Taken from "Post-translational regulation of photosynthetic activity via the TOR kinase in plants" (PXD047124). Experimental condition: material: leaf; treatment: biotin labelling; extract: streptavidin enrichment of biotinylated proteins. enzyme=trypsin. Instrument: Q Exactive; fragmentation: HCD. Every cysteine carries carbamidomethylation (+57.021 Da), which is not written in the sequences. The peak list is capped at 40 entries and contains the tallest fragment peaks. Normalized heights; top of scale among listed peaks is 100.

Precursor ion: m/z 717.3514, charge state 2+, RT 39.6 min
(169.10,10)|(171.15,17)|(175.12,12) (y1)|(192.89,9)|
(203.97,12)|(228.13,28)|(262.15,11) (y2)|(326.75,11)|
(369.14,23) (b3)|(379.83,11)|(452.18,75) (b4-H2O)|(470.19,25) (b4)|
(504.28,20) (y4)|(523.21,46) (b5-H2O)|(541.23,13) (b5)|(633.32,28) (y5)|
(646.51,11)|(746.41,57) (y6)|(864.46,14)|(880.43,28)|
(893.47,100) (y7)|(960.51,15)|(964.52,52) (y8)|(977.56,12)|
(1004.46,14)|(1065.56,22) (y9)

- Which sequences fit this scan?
  (pyro)-QEQTAFIEEISR (prob. 99%)